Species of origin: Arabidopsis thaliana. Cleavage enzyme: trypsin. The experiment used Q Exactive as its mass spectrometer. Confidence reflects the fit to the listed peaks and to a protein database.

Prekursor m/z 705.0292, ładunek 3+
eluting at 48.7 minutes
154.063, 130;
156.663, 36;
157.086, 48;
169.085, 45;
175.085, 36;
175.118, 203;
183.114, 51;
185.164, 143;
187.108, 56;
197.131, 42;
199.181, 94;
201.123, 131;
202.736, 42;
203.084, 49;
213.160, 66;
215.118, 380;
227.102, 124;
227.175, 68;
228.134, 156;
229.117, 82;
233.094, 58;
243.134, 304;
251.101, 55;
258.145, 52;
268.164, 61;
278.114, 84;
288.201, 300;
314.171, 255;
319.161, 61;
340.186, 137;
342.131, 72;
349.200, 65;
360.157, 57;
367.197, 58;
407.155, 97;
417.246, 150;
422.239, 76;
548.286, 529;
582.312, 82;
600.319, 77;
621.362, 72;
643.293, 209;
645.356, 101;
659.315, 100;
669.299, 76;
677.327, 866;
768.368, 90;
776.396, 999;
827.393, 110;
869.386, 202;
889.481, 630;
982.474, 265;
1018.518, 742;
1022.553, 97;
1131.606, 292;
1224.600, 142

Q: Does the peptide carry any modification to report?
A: No modifications to list.

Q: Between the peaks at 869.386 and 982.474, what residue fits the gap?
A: They sit 113.088 apart, and that matches leucine or isoleucine (L/I) (residue mass 113.084).

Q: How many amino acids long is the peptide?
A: A total of 18 residues.

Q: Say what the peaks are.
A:
mz,ion
175.118,y1+
288.201,y2+
417.246,y3+
548.286,y4+
677.327,y5+
776.396,y6+
889.481,y7+
1018.518,y8+
1131.606,y9+
314.171,b3+
643.293,b6+
869.386,b8+
982.474,b9+
1224.600,b11+
659.315,y5-H2O+
187.108,a2+
185.164,internal-LV-CO
199.181,internal-LL-CO
201.123,internal-VE-CO
213.160,internal-LV
227.102,internal-PE
227.175,internal-LL
229.117,internal-VE
243.134,internal-EL
340.186,internal-PEL
342.131,internal-DPE
360.157,internal-VEM
582.312,internal-PELLE

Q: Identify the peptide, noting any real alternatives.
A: {"VDVVDDPELLELVEMELR": "99%"}

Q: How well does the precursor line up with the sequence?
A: Calc. m/z 705.0293, error -0.1 ppm.

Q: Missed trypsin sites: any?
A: None.

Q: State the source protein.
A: Elongation factor Tu, mitochondrial (TUFA, Q9ZT91), residues 193 to 210; number of other genes with the same peptide: 3.